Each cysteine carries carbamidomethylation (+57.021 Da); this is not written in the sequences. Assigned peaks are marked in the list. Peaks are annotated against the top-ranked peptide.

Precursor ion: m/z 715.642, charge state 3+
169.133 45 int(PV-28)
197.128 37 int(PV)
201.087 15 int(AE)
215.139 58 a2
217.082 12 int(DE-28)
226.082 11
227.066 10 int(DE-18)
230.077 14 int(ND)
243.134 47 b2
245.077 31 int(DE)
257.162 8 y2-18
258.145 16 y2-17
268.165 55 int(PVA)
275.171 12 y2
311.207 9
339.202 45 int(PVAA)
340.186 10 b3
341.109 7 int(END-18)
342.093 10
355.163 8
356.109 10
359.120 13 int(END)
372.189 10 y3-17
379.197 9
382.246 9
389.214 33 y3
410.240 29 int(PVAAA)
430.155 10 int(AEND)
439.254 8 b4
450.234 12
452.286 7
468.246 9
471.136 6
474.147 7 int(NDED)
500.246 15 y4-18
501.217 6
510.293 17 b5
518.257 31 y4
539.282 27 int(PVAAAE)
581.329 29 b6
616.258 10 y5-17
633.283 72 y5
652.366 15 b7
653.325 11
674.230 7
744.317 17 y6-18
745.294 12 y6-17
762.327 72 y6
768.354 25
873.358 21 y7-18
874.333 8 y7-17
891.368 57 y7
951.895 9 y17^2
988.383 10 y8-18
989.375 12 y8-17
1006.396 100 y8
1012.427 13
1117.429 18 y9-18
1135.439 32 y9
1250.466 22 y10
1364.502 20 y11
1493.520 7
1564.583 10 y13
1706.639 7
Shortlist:
#1 LEPVAAAENDEDEEDENQK (confident)
Chemical formula: C86H133N23O41
Calculated monoisotopic mass: 2143.9029 Da
Explained intensity: 87%
Bond coverage: 16 of 18
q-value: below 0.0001
Protein match: Uncharacterized protein (SMACR_06020, A0A8S8ZFK3)
Protein's organism: Sordaria macrospora

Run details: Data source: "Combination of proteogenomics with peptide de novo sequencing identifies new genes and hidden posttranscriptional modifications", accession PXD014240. Sample organism: Sordaria macrospora. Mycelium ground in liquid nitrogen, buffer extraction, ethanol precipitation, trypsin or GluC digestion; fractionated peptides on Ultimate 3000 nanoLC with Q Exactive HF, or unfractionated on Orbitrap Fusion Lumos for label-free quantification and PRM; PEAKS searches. Sample conditions: strain: R19027 (wild type); genotype: wild type; genome: PRJNA391581; material: mycelium; time: 7 days; medium: BMM liquid medium; method: trypsin digestion, pH 8. Enzyme used for proteolysis: trypsin.